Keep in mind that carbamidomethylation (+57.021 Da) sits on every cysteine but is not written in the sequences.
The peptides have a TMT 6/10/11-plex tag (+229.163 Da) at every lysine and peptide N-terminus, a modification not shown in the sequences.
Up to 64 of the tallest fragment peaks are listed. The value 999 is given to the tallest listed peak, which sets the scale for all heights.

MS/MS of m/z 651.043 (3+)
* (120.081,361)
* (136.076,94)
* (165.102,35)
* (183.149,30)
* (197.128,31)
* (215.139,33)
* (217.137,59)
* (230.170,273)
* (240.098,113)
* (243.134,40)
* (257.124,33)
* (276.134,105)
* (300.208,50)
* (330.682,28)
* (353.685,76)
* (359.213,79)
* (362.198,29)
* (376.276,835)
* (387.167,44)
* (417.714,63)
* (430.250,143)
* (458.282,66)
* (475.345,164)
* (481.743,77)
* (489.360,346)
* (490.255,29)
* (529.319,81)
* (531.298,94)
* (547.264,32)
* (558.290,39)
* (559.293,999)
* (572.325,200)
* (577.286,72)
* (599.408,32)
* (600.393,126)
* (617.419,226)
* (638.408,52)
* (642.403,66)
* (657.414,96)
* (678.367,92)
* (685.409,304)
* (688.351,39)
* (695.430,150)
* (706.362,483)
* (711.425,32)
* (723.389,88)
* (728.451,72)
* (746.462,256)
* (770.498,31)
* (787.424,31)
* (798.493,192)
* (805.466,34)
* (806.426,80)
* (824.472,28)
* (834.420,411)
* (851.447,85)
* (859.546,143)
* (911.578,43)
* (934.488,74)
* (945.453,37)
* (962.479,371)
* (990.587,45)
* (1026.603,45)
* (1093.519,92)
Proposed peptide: LDNLLLDTEGYVK
Posterior probability: 99%
Other candidates: none found
Formula: C83[13C]8H149N17[15N]2O27 | Calculated monoisotopic mass: 1950.1079 Da | Matched intensity: 30% | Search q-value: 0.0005 | Source protein: Serine/threonine-protein kinase N1 (Pkn1, Q63433) | Residues: 747-759 | Observed mass: 1950.107 Da
Ions assigned:
* (120.081,361) ?
* (136.076,94) imm Y
* (165.102,35) ?
* (183.149,30) ?
* (197.128,31) ?
* (215.139,33) ?
* (217.137,59) ?
* (230.170,273) tag ion
* (240.098,113) ?
* (243.134,40) ?
* (257.124,33) ?
* (276.134,105) ?
* (300.208,50) ?
* (330.682,28) ?
* (353.685,76) ?
* (359.213,79) ?
* (362.198,29) ?
* (376.276,835) y1+
* (387.167,44) ?
* (417.714,63) ?
* (430.250,143) ?
* (458.282,66) b2+
* (475.345,164) y2+
* (481.743,77) ?
* (489.360,346) ?
* (490.255,29) ?
* (529.319,81) ?
* (531.298,94) ?
* (547.264,32) ?
* (558.290,39) ?
* (559.293,999) ?
* (572.325,200) b3+
* (577.286,72) ?
* (599.408,32) ?
* (600.393,126) ?
* (617.419,226) ?
* (638.408,52) y3+
* (642.403,66) ?
* (657.414,96) a4+
* (678.367,92) ?
* (685.409,304) b4+
* (688.351,39) ?
* (695.430,150) y4+
* (706.362,483) ?
* (711.425,32) ?
* (723.389,88) ?
* (728.451,72) ?
* (746.462,256) ?
* (770.498,31) a5+
* (787.424,31) ?
* (798.493,192) b5+
* (805.466,34) ?
* (806.426,80) ?
* (824.472,28) y5+
* (834.420,411) ?
* (851.447,85) ?
* (859.546,143) ?
* (911.578,43) b6+
* (934.488,74) ?
* (945.453,37) ?
* (962.479,371) ?
* (990.587,45) ?
* (1026.603,45) b7+
* (1093.519,92) ?
Probable co-eluting peptide: EAEFQQMLEQLK (3+, m/z 651.36): 430.250 -> b2+, 489.360 -> y2+, 559.293 -> b3+, 617.419 -> y3+, 706.362 -> b4+, 746.462 -> y4+, 834.420 -> b5+, 859.546 -> y5+, 962.479 -> b6+, 990.587 -> y6+, 1093.519 -> b7+

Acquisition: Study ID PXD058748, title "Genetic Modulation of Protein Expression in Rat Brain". Source organism: Rattus norvegicus. Conditions of this sample: material: whole brain. Protease: trypsin. Data were collected with HCD fragmentation on Orbitrap Fusion.